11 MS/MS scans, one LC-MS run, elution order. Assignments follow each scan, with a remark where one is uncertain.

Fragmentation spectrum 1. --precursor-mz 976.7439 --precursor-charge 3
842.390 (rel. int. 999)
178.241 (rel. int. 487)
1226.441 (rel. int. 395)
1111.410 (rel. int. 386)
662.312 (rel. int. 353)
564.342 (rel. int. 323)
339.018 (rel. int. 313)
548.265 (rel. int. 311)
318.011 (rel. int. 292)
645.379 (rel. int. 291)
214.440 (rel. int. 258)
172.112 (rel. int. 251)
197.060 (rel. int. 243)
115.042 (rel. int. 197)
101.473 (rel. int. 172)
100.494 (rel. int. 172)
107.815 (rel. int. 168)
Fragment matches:
* 842.390 = y6+
* 548.265 = b3+
* 662.312 = b4+
* 1111.410 = b7+
* 1226.441 = b8+
Call: [TMT6plex]-C[Carbamidomethyl]SANC[Carbamidomethyl]C[Carbamidomethyl]EDSQASMQQVHQC[Carbamidomethyl]IER isolated at M+1
Confidence in the match: about even

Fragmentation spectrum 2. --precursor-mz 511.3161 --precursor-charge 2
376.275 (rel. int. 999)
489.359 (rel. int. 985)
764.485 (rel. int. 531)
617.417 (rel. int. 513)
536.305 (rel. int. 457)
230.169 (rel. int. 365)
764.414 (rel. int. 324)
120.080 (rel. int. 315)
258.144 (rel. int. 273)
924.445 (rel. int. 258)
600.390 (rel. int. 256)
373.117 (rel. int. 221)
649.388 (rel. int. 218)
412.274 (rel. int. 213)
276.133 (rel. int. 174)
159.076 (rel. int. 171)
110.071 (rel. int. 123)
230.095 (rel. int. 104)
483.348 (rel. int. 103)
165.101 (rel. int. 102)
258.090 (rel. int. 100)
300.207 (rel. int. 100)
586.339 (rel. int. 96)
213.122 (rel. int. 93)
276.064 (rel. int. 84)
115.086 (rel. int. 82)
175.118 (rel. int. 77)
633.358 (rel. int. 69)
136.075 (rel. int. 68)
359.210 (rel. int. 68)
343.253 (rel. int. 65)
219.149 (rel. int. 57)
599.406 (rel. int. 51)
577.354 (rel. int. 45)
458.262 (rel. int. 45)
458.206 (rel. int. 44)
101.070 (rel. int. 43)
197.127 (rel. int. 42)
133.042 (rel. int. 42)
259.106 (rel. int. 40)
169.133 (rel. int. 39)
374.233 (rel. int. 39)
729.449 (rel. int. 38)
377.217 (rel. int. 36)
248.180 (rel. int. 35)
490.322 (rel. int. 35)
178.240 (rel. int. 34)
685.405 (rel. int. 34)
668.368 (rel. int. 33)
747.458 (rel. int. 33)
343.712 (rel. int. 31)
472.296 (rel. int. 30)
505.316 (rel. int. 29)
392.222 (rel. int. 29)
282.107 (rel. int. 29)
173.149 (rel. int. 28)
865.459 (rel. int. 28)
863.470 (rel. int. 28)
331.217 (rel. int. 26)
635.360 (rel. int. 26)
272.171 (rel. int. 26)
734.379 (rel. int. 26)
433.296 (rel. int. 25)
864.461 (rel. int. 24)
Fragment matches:
* 376.275 = y1+
* 489.359 = y2+
* 617.417 = y3+
* 764.485 = y4+
* 159.076 = b2+
* 258.144 = b3+
* 599.406 = y3-H2O+
* 600.390 = y3-NH3+
* 747.458 = y4-NH3+
* 374.233 = y4-NH3++
* 276.133 = FQ internal
* 101.070 = imm. Q
* 120.080 = imm. F
* 230.169 = cleaved tag
Call: TGVFQLK[TMT6plex]
Confidence in the match: almost certain
Bond coverage: 5 of 6 | Residues the ladder does not order: T1-G2

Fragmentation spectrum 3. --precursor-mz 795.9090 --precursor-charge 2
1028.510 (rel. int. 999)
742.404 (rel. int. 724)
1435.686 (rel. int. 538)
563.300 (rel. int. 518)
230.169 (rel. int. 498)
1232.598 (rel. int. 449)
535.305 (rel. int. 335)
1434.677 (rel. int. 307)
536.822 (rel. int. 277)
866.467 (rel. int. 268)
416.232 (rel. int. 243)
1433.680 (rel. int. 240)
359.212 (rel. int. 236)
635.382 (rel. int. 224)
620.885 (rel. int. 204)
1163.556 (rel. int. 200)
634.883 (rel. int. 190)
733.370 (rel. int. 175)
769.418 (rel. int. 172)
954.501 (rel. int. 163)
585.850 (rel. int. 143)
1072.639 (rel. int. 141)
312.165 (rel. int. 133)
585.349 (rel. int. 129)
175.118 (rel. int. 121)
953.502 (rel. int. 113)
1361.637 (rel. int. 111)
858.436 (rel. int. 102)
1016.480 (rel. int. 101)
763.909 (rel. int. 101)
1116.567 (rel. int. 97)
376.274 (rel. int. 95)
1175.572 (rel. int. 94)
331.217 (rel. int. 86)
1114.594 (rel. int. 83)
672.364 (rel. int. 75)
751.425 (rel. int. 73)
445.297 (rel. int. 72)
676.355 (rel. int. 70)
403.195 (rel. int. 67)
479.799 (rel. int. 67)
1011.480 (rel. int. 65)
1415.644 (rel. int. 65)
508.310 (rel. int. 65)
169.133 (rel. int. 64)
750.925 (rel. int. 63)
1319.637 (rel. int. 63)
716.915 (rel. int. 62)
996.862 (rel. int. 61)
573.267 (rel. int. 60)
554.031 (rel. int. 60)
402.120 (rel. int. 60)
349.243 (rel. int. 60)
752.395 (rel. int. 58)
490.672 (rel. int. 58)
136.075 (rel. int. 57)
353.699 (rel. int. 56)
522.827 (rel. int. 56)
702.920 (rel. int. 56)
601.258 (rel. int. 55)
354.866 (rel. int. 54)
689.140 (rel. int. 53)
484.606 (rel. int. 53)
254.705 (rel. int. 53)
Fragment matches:
* 175.118 = y1+
* 858.436 = y8+
* 1028.510 = y10+
* 1175.572 = y11+
* 1232.598 = y12+
* 359.212 = b1+
* 416.232 = b2+
* 563.300 = b3+
* 676.355 = b4+
* 733.370 = b5+
* 1016.480 = b8+
* 1163.556 = b9+
* 1319.637 = b11+
* 312.165 = y3-NH3+
* 1011.480 = y10-NH3+
* 331.217 = a1+
* 535.305 = a3+
* 601.258 = P[Oxidation]GP[Oxidation]P[Oxidation]GF internal
* 230.169 = cleaved tag
Call: [TMT6plex]-EGFP[Oxidation]GP[Oxidation]P[Oxidation]GFVGPR
Confidence in the match: more likely than not

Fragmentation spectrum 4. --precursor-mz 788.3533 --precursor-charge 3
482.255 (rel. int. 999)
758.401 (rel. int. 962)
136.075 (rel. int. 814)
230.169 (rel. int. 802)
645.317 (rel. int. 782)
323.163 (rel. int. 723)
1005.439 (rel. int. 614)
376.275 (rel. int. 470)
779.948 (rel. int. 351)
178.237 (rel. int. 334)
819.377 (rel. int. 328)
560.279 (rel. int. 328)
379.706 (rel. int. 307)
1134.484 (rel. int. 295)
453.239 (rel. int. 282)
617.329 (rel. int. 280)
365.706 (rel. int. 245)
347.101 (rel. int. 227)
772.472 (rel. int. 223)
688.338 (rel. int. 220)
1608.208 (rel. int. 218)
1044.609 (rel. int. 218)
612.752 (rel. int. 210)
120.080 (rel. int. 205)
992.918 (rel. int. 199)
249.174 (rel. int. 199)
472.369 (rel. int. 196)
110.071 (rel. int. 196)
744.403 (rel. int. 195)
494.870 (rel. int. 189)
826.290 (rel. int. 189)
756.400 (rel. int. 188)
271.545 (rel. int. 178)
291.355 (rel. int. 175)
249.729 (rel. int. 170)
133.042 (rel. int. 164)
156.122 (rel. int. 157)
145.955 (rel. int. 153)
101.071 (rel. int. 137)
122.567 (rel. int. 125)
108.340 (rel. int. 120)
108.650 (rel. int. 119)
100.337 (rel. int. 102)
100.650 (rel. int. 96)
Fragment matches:
* 560.279 = y5+
* 688.338 = y6+
* 819.377 = y7+
* 1005.439 = y9+
* 1134.484 = y10+
* 482.255 = b2+
* 645.317 = b3+
* 323.163 = b3++
* 758.401 = b4+
* 379.706 = b4++
* 453.239 = b5++
* 617.329 = a3+
* 347.101 = C[Carbamidomethyl]EG internal
* 101.071 = imm. Q
* 110.071 = imm. H
* 120.080 = imm. F
* 133.042 = imm. C(cam)
* 136.075 = imm. Y
* 230.169 = cleaved tag
Call: [TMT6plex]-DHYIFYC[Carbamidomethyl]EGEMQGEQAR isolated at M+1
Confidence in the match: almost certain
Bond coverage: 9 of 16 | Residues the ladder does not order: D1-H2, Y6-C7, G9-E10, G13-R17

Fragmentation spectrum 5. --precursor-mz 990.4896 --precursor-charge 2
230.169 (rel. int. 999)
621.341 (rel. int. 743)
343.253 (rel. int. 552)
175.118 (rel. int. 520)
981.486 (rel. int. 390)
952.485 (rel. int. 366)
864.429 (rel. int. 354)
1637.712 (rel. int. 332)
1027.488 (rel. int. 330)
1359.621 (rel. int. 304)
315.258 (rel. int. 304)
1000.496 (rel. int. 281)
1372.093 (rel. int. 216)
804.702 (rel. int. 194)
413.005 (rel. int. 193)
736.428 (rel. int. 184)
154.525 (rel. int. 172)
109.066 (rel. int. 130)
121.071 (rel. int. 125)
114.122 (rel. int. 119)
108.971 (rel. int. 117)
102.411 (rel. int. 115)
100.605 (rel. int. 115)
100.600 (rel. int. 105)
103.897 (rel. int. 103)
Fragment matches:
* 175.118 = y1+
* 952.485 = y8+
* 343.253 = b1+
* 621.341 = b3+
* 864.429 = b5+
* 1027.488 = b6+
* 315.258 = a1+
* 230.169 = cleaved tag
Call: [TMT6plex]-LYDENYPIHSVEDR isolated at M+1
Confidence in the match: highly likely
Bond coverage: 5 of 13 | Residues the ladder does not order: Y2-D3, E4-N5, P7-D13

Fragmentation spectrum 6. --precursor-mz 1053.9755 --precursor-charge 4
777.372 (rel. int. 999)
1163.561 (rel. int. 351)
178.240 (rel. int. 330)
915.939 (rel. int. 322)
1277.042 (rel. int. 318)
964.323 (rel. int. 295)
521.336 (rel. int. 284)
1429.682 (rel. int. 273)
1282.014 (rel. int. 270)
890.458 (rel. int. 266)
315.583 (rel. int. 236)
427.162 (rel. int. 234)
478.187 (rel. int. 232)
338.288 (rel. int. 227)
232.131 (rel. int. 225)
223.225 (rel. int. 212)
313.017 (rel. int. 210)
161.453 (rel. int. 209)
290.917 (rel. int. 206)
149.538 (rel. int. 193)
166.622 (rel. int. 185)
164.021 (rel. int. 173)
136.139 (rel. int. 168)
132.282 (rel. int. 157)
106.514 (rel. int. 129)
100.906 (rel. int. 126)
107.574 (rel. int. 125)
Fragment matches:
* 777.372 = y7+
* 890.458 = y8+
* 1163.561 = y10+
* 915.939 = b14++
Call: [TMT6plex]-VYDESIQLDHEGTNPC[Carbamidomethyl]SVNNGDC[Carbamidomethyl]SQLC[Carbamidomethyl]LPTSESTR isolated at M+1
Confidence in the match: about even

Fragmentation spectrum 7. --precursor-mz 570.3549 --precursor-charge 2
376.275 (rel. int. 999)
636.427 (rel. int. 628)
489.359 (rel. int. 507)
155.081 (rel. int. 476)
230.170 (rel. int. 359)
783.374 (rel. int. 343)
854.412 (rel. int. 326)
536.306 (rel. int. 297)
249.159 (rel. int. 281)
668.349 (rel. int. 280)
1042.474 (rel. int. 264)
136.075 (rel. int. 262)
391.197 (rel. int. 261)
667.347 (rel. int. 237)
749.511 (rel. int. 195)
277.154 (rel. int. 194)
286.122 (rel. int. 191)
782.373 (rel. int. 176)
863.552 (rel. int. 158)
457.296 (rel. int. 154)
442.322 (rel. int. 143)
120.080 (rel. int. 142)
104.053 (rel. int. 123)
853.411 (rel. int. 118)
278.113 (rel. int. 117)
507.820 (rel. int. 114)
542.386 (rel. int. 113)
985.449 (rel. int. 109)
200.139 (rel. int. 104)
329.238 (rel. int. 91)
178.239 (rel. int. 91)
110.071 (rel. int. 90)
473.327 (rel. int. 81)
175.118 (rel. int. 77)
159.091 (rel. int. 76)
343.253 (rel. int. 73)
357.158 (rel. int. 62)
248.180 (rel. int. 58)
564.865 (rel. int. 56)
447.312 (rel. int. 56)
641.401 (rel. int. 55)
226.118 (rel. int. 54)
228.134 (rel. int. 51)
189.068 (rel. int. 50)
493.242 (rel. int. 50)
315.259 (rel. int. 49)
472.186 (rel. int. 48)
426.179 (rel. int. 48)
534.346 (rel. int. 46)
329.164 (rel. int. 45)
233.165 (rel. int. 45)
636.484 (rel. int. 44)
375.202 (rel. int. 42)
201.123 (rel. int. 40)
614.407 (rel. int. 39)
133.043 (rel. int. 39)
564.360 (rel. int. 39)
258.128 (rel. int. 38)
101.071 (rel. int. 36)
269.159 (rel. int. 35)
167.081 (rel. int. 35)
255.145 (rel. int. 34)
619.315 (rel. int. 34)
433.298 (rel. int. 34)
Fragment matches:
* 376.275 = y1+
* 489.359 = y2+
* 636.427 = y3+
* 749.511 = y4+
* 863.552 = y5+
* 277.154 = b2+
* 391.197 = b3+
* 249.159 = a2+
* 375.202 = NLF internal
* 120.080 = imm. F
* 136.075 = imm. Y
* 230.170 = cleaved tag
Call: LYNLFLK[TMT6plex]
Confidence in the match: almost certain
Bond coverage: 5 of 6 | Residues the ladder does not order: L1-Y2

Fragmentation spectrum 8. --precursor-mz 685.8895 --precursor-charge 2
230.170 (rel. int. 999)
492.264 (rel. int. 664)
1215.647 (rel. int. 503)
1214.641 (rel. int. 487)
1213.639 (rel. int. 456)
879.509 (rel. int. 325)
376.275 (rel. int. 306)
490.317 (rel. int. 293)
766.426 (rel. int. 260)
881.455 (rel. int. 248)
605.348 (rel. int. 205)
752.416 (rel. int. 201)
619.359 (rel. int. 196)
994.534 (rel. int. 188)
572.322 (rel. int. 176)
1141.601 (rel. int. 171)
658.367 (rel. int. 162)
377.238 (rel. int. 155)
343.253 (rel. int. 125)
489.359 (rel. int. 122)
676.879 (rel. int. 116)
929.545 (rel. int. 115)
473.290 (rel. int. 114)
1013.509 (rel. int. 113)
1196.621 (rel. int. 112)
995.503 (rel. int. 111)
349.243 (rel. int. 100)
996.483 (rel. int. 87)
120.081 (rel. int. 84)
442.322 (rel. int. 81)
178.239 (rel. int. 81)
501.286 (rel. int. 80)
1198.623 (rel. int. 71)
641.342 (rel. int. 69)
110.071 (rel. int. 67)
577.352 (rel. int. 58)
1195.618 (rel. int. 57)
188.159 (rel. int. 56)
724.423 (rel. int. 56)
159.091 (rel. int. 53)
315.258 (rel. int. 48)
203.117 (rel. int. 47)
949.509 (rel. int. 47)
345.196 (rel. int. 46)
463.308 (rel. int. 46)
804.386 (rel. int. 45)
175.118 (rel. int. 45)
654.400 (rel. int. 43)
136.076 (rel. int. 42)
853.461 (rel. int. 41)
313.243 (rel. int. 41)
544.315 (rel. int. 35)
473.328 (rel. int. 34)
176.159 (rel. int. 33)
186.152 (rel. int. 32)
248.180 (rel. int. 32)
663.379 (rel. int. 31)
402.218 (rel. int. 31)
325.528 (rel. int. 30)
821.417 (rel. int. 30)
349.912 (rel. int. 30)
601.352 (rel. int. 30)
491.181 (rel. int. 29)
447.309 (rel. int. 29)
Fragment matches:
* 376.275 = y1+
* 490.317 = y2+
* 619.359 = y3+
* 766.426 = y4+
* 879.509 = y5+
* 994.534 = y6+
* 377.238 = b1+
* 492.264 = b2+
* 605.348 = b3+
* 752.416 = b4+
* 881.455 = b5+
* 995.503 = b6+
* 473.290 = y2-NH3+
* 601.352 = y3-H2O+
* 349.243 = a1+
* 577.352 = a3+
* 724.423 = a4+
* 853.461 = a5+
* 676.879 = parent-H2O++
* 120.081 = imm. F
* 230.170 = cleaved tag
Call: [TMT6plex]-FDLFENK[TMT6plex]
Confidence in the match: almost certain
Bond coverage: 6 of 6 | Peptide ends: one end was not made by the enzyme | Residues the ladder does not order: none

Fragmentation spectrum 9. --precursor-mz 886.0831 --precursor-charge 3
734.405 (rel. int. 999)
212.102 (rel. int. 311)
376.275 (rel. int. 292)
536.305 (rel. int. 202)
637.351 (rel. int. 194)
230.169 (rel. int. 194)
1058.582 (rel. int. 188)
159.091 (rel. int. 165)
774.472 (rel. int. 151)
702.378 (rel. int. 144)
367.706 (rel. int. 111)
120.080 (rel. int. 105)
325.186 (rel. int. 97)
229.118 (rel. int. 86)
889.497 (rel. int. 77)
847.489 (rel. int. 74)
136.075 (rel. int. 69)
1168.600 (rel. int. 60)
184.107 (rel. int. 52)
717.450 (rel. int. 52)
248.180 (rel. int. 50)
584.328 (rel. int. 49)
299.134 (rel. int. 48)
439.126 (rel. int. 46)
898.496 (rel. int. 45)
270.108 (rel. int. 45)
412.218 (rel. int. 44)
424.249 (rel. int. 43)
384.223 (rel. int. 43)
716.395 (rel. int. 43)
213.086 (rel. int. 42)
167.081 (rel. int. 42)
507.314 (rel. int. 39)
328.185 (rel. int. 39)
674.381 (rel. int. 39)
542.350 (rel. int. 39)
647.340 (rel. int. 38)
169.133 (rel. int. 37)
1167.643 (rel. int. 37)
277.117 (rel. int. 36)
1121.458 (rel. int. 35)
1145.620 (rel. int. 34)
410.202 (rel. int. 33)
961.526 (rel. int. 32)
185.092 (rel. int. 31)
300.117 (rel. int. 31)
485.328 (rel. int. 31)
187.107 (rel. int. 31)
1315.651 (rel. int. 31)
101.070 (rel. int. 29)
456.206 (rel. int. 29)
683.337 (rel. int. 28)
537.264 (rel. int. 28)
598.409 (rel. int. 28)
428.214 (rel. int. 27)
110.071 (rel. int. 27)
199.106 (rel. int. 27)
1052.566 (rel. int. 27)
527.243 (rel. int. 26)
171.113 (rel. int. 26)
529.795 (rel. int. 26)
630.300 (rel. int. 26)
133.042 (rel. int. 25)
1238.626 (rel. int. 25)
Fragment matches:
* 376.275 = y1+
* 536.305 = y2+
* 637.351 = y3+
* 734.405 = y4+
* 367.706 = y4++
* 847.489 = y5+
* 424.249 = y5++
* 961.526 = y6+
* 1058.582 = y7+
* 529.795 = y7++
* 1145.620 = y8+
* 456.206 = b5+
* 683.337 = b7+
* 1121.458 = b10+
* 716.395 = y4-H2O+
* 537.264 = b6-H2O+
* 428.214 = a5+
* 167.081 = SP-H2O internal
* 171.113 = PT-CO internal
* 184.107 = PN-CO internal
* 185.092 = SP internal
* 187.107 = SV internal
* 199.106 = PT internal
* 212.102 = PN internal
* 213.086 = PD internal
* 270.108 = GPD internal
* 299.134 = SPN internal
* 300.117 = PDS internal
* 325.186 = PNL internal
* 412.218 = SPNL internal
* 439.126 = C[Carbamidomethyl]YD internal
* 527.243 = PDSVQ internal
* 101.070 = imm. Q
* 120.080 = imm. F
* 133.042 = imm. C(cam)
* 136.075 = imm. Y
* 159.091 = imm. W
* 230.169 = cleaved tag
Call: VGPDSVQC[Carbamidomethyl]YDFGWSPNLPTC[Carbamidomethyl]K[TMT6plex]
Confidence in the match: almost certain
Bond coverage: 11 of 20 | Residues the ladder does not order: V1-S5, V6-Q7, C8-D10, F11-W13

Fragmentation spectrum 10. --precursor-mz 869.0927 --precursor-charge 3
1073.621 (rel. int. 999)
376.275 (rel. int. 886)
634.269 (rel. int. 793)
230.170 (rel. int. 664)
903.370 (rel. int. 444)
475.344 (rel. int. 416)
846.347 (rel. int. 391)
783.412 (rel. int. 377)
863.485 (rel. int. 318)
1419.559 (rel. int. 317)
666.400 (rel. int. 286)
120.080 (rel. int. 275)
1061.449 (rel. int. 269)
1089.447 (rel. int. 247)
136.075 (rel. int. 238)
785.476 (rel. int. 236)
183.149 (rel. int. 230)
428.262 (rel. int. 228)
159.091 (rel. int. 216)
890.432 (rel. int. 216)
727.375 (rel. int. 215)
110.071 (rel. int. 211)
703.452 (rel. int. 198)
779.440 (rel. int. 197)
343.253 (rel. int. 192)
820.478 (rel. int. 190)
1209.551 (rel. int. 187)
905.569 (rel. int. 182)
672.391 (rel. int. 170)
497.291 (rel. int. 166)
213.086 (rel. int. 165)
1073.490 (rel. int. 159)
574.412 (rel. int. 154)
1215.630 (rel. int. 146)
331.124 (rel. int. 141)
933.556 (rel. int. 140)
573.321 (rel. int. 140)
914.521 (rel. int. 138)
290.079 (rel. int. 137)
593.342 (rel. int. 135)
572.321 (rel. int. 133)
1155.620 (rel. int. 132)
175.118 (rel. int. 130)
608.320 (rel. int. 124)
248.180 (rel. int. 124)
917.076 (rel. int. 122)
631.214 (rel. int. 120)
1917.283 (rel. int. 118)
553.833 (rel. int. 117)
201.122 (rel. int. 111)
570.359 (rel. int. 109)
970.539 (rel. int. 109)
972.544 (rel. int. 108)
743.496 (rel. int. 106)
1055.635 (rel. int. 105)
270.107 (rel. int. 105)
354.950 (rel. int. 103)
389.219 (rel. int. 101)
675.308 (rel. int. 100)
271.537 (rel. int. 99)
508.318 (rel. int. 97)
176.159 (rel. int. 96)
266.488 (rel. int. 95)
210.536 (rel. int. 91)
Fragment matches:
* 175.118 = y1+
* 428.262 = y4+
* 727.375 = y7+
* 890.432 = y8+
* 1209.551 = y11+
* 343.253 = b1+
* 666.400 = b4+
* 820.478 = b6+
* 933.556 = b7+
* 905.569 = a7+
* 120.080 = imm. F
* 136.075 = imm. Y
* 230.170 = cleaved tag
Call: [TMT6plex]-LPPEPGLPDSYGFDYPSDVGPR isolated at M+1
Confidence in the match: highly likely
Bond coverage: 9 of 21 | Residues the ladder does not order: P2-E4, P5-G6, P8-Y11, G12-D14, P16-D18, V19-P21

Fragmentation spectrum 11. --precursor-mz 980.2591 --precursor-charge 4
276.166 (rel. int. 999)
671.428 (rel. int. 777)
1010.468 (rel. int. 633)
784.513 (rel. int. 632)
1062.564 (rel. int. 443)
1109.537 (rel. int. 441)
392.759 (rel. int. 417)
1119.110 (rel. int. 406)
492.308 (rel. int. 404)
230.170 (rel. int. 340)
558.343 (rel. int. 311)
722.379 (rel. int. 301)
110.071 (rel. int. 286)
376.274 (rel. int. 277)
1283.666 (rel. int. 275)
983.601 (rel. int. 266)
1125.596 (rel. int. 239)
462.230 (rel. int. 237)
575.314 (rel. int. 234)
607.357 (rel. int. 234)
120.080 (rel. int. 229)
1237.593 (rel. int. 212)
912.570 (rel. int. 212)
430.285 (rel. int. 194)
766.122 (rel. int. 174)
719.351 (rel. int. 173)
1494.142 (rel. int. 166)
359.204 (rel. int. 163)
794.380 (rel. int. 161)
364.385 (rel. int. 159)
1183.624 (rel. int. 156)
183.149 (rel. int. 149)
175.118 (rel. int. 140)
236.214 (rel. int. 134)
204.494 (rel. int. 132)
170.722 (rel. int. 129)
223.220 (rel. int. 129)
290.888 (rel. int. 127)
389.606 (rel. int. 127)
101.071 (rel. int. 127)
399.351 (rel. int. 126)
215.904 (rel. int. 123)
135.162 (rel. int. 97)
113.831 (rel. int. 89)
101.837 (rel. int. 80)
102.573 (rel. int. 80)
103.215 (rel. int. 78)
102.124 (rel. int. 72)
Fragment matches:
* 175.118 = y1+
* 276.166 = y2+
* 462.230 = y4+
* 575.314 = y5+
* 722.379 = y6+
* 1010.468 = y8+
* 1109.537 = y9+
* 1237.593 = y10+
* 430.285 = b2+
* 558.343 = b3+
* 671.428 = b4+
* 784.513 = b5+
* 912.570 = b6+
* 983.601 = b7+
* 1283.666 = b20++
* 101.071 = imm. Q
* 110.071 = imm. H
* 120.080 = imm. F
* 230.170 = cleaved tag
Call: [TMT6plex]-TVQLIQALEEVQEFHQLESNLQVC[Carbamidomethyl]QFLADTR isolated at M+2
Confidence in the match: highly likely
Bond coverage: 15 of 30 | Residues the ladder does not order: T1-V2, L8-N20, C24-Q25, A28-D29

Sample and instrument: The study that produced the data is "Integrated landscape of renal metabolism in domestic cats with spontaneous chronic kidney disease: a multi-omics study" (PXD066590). organism=Felis catus. Sample details: material: kidney cortex. Protease used: trypsin. Acquired on Orbitrap Fusion Lumos.